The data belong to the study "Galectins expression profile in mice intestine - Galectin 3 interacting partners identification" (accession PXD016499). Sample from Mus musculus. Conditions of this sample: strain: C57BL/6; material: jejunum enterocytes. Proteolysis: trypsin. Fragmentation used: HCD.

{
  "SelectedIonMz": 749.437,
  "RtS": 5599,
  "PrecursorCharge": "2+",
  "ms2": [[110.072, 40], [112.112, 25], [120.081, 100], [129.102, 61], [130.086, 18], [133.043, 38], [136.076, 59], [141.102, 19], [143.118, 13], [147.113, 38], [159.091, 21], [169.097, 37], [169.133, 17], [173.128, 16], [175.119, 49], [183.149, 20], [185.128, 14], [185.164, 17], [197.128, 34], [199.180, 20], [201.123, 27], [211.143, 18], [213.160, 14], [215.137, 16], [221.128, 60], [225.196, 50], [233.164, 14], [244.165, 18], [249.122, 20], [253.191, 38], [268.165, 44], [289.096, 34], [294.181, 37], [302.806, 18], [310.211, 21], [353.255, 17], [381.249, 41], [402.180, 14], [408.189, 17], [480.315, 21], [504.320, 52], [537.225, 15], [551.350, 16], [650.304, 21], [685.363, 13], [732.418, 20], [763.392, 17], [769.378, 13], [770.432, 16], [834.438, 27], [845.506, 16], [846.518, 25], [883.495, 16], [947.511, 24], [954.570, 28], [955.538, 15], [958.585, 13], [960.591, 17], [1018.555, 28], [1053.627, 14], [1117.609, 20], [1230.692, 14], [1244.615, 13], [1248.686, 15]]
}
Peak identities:
y1	147.113
y4	408.189
y5	537.225
y6	650.304
y7	763.392
y8	834.438
y9	947.511
y10	1018.555
y11	1117.609
y12	1230.692
b2	169.097
b3	268.165
b4	381.249
b5	480.315
b6	551.350
y1-H2O	129.102
y1-NH3	130.086
y8-CH4SO	770.432
y11-CH4SO	1053.627
a2	141.102
a4	353.255
int. PVL	310.211
Sequence: APVLVALALIEGGM[Oxidation]K (confidence 0.99)
Modified residues: oxidation on M14
Calculated mass: 1496.8636 Da
Cleavages seen: 11 of 14
Neutral mass: 1496.859 Da
Order taken from the database: A1-P2, G12-M14